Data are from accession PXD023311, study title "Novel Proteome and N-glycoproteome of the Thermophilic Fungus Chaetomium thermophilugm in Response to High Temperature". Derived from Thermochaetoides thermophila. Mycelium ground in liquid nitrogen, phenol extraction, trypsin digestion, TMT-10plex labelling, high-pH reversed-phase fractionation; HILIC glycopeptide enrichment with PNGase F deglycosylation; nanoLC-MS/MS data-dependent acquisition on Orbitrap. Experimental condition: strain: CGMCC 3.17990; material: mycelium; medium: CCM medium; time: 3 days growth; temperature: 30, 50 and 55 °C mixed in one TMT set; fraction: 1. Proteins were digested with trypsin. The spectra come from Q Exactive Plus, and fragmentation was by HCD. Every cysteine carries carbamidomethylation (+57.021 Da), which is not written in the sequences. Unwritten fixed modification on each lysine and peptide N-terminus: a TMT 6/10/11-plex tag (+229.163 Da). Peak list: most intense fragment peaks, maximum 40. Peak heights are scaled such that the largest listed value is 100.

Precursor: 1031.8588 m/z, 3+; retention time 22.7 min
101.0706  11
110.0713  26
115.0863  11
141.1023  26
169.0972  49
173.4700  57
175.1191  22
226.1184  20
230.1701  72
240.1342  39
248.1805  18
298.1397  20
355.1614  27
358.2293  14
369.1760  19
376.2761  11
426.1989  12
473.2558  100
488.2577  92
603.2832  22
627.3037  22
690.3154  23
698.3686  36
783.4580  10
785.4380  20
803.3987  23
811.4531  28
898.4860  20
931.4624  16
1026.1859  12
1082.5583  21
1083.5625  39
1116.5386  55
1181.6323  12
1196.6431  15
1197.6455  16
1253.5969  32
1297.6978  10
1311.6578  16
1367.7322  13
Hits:
  QDPQLSGQLTSLNTQHGQQLSN(+0.98)GNAAR (98%)
Elemental formula: C124[13C]4H210N41[15N]O47
Calculated mass: 3092.5438 Da
Precursor error: +3.5 ppm
Share of listed intensity explained: 66%
Bonds covered: 16 of 26
Precursor neutral mass: 3092.555 Da
Order taken from the database: P3-Q4, G7-Q8, S11-Q15, G17-Q18, G23-A26
Ion assignments: imm. Q = 101.0706, imm. H = 110.0713, y1 = 175.1191, int PQ = 226.1184, intact tag = 230.1701, b1 = 358.2293, b2 = 473.2558, y5 = 488.2577, y6 = 603.2832, y12^2 = 627.3037, y7 = 690.3154, b4 = 698.3686, a5 = 783.4580, y8 = 803.3987, b5 = 811.4531, b6 = 898.4860, y9 = 931.4624, prec-NH3^3 = 1026.1859, b8 = 1083.5625, y11 = 1116.5386, b9 = 1196.6431, b9 isotope = 1197.6455, y12 = 1253.5969, b10 = 1297.6978